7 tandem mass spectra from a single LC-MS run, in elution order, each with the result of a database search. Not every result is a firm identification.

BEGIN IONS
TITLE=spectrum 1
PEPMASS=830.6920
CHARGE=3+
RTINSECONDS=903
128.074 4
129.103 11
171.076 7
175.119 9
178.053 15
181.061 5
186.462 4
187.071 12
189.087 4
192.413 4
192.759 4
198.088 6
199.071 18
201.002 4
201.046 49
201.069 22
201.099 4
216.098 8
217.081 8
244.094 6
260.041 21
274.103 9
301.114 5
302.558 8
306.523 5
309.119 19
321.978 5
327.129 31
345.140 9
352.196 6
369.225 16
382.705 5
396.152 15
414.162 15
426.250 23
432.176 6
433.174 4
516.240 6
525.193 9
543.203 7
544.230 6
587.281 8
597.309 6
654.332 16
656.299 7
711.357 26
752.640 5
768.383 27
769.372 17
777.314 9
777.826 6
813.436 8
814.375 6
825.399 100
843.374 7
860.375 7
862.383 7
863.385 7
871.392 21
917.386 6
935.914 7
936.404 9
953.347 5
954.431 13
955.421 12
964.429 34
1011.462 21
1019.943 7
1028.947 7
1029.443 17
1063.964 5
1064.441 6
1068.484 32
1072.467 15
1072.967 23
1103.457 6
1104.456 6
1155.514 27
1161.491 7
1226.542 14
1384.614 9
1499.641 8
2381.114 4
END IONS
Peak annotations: 825.399 y10 | 964.429 y23^2 | 1068.484 y13 | 327.129 b3-H2O | 1155.514 y14 | 768.383 y9 | 711.357 y8 | 1072.967 y25^2 13C | 426.250 y4 | 1011.462 y12 | 871.392 y21^2 | 199.071 b2-H2O | 1029.443 y24^2 13C | 654.332 y7 | 369.225 y3 | 1072.467 y25^2 | 414.162 b4-H2O | 1226.542 y15 | 954.431 y11 | 955.421 y23-H2O^2 | 187.071 EG internal | 175.119 y1 | 1384.614 y17 | 274.103 SEG internal | 345.140 b3 | 217.081 b2 | 1499.641 y18 | 216.098 SQ internal | 1019.943 y24-H2O^2 | 935.914 y22^2 | 1028.947 y24^2 | 543.203 b5-H2O | 862.383 y21-H2O^2 | 814.375 y19^2 | 1104.456 b11 | 352.196 y3-NH3 | 597.309 y6 | 198.088 SQ-H2O internal | 244.094 GEG internal | 432.176 b4 | 301.114 GEGG internal | 1063.964 y25-NH3^2 | 189.087 a2
Interpretation: ESQSEGEGGKDGTASGGEGGGGGNGPPR via the M+2 peak, near certain
Share of listed intensity explained: 65% | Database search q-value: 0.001 | Residues the ladder does not order: E1-S2, G12-T13, G23-N24

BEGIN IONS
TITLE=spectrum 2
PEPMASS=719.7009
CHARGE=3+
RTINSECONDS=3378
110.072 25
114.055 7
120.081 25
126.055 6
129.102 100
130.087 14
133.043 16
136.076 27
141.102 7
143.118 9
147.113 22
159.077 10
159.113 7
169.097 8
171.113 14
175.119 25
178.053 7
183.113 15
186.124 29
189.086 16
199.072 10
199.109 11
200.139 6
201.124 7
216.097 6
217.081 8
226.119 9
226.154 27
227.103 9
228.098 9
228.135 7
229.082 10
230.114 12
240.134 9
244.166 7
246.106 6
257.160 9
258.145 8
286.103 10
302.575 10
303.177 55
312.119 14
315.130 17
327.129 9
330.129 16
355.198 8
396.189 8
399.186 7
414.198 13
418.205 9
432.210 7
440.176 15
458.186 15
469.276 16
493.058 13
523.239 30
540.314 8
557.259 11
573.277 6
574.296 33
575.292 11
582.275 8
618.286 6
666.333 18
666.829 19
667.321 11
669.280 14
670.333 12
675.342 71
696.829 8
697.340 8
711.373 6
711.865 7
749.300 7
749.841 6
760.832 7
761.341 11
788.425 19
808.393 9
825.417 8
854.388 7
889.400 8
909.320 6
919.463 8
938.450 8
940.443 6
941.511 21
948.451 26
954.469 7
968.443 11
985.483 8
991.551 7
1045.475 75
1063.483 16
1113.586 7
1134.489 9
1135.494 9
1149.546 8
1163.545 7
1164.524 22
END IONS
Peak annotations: 1045.475 y9-H2O | 675.342 y6 | 303.177 y2 | 574.296 y5 | 523.239 y9-H2O^2 | 186.124 b2 | 948.451 y8 | 175.119 y1 | 1164.524 y10 | 788.425 y7 | 1063.483 y9 | 133.043 immonium C(cam) | 418.205 y3 | 240.134 TGV-H2O internal | 808.393 y15^2 | 355.198 PKE internal | 169.097 b2-NH3 | 985.483 y18^2 | 258.145 TGV internal | 540.314 b5 | 991.551 b10
Interpretation: GKPKEPGPSITDC(cam)ITGVDQR via the M+2 peak, near certain
Share of listed intensity explained: 34% | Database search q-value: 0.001 | Residues the ladder does not order: G1-K2, P3-E5, P6-I10, G16-V17

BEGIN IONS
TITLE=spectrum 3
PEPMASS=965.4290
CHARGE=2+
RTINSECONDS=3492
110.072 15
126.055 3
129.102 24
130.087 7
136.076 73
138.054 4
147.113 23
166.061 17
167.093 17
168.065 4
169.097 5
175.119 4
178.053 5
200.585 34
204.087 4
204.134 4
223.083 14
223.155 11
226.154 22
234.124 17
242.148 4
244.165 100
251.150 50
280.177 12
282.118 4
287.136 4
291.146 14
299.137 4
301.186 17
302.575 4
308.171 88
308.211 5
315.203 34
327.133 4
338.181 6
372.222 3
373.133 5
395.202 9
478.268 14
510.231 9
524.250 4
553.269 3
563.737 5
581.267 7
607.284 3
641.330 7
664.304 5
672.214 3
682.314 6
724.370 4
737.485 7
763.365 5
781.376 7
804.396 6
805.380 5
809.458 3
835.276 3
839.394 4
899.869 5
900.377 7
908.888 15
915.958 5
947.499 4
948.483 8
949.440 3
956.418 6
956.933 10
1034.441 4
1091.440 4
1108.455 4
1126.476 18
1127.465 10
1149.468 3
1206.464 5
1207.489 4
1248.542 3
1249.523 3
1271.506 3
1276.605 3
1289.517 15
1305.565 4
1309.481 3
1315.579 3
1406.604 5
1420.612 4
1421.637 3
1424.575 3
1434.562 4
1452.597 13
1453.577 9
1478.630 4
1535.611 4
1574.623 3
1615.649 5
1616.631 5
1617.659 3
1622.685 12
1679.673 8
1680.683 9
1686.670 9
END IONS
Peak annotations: 244.165 y2 | 308.171 b2 | 136.076 immonium Y | 315.203 y3 | 129.102 y1-H2O | 147.113 y1 | 226.154 y2-H2O | 1126.476 b10 | 908.888 y15^2 | 110.072 immonium H | 1289.517 b11 | 478.268 y4 | 1452.597 b12 | 1622.685 y14 | 280.177 a2 | 395.202 b3 | 510.231 b4 | 1686.670 b14 | 641.330 y5 | 781.376 b7 | 581.267 b5 | 130.087 y1-NH3 | 900.377 y15-NH3^2 | 804.396 y6 | 682.314 b6 | 956.418 precursor-H2O^2 | 1615.649 b13 | 664.304 b6-H2O | 169.097 AP internal | 563.737 b10^2 | 899.869 y15-H2O^2 | 763.365 b7-H2O | 1434.562 b12-H2O | 327.133 YY internal | 1420.612 y12 | 299.137 YY-CO internal | 282.118 H(cam)S internal | 1034.441 y8 | 1108.455 b10-H2O | 553.269 a5 | 1271.506 b11-H2O | 1248.542 y10 | 1149.468 y9
Interpretation: LH(cam)SDATVDDDYYYAPK, likely

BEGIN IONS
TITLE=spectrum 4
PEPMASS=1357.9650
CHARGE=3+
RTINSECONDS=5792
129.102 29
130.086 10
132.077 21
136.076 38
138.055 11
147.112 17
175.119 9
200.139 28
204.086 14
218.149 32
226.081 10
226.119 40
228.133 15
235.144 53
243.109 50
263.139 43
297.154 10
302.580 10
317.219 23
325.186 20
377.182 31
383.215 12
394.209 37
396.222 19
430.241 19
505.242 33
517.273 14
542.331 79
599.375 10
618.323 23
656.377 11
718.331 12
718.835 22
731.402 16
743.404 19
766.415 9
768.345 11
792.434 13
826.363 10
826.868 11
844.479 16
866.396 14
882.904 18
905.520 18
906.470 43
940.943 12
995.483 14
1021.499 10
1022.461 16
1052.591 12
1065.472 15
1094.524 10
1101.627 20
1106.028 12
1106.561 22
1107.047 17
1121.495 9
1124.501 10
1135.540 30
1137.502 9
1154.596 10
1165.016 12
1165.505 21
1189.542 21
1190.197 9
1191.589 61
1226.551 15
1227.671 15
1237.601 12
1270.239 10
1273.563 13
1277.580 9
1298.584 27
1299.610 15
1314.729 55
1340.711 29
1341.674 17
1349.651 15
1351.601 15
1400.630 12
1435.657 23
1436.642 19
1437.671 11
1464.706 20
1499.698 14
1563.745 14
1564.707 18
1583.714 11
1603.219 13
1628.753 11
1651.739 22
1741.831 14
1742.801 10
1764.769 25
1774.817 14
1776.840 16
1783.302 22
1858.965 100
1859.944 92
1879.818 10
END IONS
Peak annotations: 542.331 y5 | 235.144 a2 | 263.139 b2 | 906.470 y8 | 136.076 immonium Y | 505.242 b4 | 218.149 y2 | 377.182 b3 | 1135.540 y10 | 129.102 y1-H2O | 200.139 y2-H2O | 1298.584 y11 | 1764.769 b29^2 | 1435.657 y12 | 317.219 y3 | 1783.302 y30^2 | 718.835 y12^2 13C | 1651.739 y14 | 325.186 PQV internal | 396.222 PQVA internal | 743.404 y7 | 1564.707 y13 | 882.904 y15^2 | 147.112 y1 | 1065.472 y18^2 | 1351.601 precursor-NH3^3 | 1774.817 y30-NH3^2 | 866.396 b7 | 1499.698 b12 | 1741.831 b14 | 718.331 y12^2 | 1400.630 b11 | 1165.016 y20^2 | 826.868 y14^2 13C | 656.377 y6 | 1628.753 b13 | 1879.818 y16 | 130.086 y1-NH3 | 1021.499 y9 | 826.363 y14^2 | 1277.580 y22-NH3^2
Interpretation: YVNQPTYYKDQVEIAQSYDISEHYNDYSNPQVAK via the M+2 peak, near certain
Share of listed intensity explained: 44% | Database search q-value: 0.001 | Residues the ladder does not order: Y1-V2, P5-Y7, Y8-Q11, A15-Q16, S17-Y18, P30-Q31

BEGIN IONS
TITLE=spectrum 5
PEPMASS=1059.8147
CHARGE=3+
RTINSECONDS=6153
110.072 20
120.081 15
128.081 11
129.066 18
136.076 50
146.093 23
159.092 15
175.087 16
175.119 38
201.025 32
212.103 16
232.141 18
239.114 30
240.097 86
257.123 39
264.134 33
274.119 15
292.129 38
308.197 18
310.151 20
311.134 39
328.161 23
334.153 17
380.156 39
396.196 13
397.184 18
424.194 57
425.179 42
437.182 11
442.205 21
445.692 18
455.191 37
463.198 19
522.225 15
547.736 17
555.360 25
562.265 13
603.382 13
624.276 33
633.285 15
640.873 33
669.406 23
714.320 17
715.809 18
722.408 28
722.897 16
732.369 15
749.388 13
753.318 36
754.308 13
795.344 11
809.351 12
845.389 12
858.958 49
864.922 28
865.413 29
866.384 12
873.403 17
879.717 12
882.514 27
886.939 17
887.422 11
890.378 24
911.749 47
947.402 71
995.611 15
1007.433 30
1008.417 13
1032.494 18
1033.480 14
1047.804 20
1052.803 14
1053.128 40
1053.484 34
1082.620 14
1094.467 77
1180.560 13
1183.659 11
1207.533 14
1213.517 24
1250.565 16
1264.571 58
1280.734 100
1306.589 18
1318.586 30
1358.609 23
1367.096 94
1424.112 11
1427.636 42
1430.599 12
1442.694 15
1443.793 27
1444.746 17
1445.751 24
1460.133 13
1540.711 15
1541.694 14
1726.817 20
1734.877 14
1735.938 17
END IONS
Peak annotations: 1367.096 y23^2 | 240.097 b2-NH3 | 1094.467 y9 | 947.402 y8 | 1264.571 y11 | 424.194 b4-H2O | 136.076 immonium Y | 1427.636 y12 | 425.179 b4-NH3 | 1053.128 precursor-NH3^3 | 311.134 b3-NH3 | 257.123 b2 | 175.119 y1 | 455.191 HETS internal | 753.318 y6 | 624.276 y5 | 1318.586 y22^2 | 239.114 b2-H2O | 890.378 y7 | 1213.517 y20^2 | 328.161 b3 | 1358.609 y23-NH3^2 | 442.205 b4 | 1726.817 y14 | 110.072 immonium H | 310.151 b3-H2O | 445.692 y7^2 | 715.809 b13-H2O^2 | 308.197 PPI internal | 714.320 y12^2 | 547.736 y9^2 | 212.103 NP internal | 120.081 immonium F | 159.092 immonium W | 1540.711 y13 | 522.225 b5-NH3 | 732.369 b7-NH3 | 1052.803 precursor-H2O^3 | 749.388 b7 | 1430.599 b13-H2O | 437.182 y7-NH3^2
Interpretation: QQANPPIGTEHC(cam)DWLYGIFGHETSC(cam)TR via the M+3 peak, near certain
Share of listed intensity explained: 51% | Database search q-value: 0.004 | Residues the ladder does not order: P6-I7, G8-D13, G17-I18, T23-T26

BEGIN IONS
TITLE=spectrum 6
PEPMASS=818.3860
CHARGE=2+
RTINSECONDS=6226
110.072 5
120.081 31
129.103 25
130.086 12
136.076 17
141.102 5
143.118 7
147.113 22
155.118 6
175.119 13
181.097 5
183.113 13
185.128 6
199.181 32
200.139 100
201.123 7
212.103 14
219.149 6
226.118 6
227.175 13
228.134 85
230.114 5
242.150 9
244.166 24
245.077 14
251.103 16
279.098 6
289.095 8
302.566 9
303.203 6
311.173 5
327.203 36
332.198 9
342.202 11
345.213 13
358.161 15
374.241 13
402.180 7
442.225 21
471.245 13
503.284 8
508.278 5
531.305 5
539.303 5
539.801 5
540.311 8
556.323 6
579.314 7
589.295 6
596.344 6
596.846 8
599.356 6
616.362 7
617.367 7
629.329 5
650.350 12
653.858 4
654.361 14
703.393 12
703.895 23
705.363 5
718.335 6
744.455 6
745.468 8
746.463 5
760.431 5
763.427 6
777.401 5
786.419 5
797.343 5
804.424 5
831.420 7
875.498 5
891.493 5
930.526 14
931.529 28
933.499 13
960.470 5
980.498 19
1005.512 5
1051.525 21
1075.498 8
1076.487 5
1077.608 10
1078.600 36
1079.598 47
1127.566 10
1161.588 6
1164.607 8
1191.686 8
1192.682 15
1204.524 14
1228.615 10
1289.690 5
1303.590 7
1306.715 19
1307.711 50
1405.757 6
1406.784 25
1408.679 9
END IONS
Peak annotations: 120.081 immonium F | 980.498 y8 | 136.076 immonium Y | 251.103 a2 | 175.119 y1 | 703.393 y6 | 1127.566 y9 | 1228.615 y10 | 279.098 b2 | 531.305 y4
Interpretation: DYQTFYNTAVWAR via the M+1 peak, very likely
Share of listed intensity explained: 11% | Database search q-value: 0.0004 | Residues the ladder does not order: D1-Y2, Y6-N7, T8-A9, V10-A12

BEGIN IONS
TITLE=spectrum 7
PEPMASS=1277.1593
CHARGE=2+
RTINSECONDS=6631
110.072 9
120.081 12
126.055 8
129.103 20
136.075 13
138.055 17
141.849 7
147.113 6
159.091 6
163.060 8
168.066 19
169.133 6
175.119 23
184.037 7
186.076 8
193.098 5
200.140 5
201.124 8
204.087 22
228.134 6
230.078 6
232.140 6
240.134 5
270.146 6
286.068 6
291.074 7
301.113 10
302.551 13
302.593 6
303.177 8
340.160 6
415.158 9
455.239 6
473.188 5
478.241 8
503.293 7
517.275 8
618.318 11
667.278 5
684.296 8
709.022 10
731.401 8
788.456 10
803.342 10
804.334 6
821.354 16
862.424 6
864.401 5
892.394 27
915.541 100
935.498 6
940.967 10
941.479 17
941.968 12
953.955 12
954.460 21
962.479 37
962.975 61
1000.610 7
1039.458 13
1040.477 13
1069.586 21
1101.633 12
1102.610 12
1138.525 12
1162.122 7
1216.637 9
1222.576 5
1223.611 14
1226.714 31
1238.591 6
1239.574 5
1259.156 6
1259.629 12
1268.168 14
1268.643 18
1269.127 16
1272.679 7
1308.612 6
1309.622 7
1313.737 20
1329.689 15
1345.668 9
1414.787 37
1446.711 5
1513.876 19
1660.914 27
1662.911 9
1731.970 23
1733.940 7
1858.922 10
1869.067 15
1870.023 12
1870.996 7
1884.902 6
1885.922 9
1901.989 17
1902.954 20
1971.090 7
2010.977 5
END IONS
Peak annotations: 1414.787 y14 | 1226.714 y12 | 892.394 b9 | 1660.914 y16 | 175.119 y1 | 1731.970 y17 | 1069.586 y21^2 | 1313.737 y13 | 1513.876 y15 | 821.354 b8 | 1039.458 b10 | 1138.525 b11 | 120.081 immonium F | 803.342 b8-H2O | 788.456 y8 | 301.113 b3 | 415.158 b4 | 110.072 immonium H | 684.296 b7 | 303.177 y3 | 478.241 PATHA internal | 1162.122 y23^2 | 503.293 y5 | 1309.622 b13-H2O 13C | 1000.610 y10 | 232.140 y2 | 1308.612 b13-H2O | 804.334 b8-NH3 | 230.078 b2 | 270.146 PAT internal | 455.239 HAFV internal | 667.278 b7-NH3 | 864.401 a9 | 1239.574 b12
Interpretation: NDANPATHAFVTSPELVTALSIAGR via the M+1 peak, near certain
Share of listed intensity explained: 34% | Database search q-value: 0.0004 | Residues the ladder does not order: N1-D2, P5-T7, P14-E15, L16-V17, T18-L20, S21-I22

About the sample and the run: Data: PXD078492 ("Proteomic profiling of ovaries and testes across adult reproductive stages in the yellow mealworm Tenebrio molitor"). Taxon: Tenebrio molitor. The study profiles the proteomes of adult yellow mealworm gonads to follow reproductive ageing. Ovaries and testes were taken from one eclosion cohort at 1, 20 and 50 days after eclosion: newly emerged adults, peak oviposition and post-peak. Sample details: material: ovary; time: 1 days post-eclosion. The peptides result from digestion with trypsin. Acquisition details: instrument Q Exactive HF, fragmentation HCD.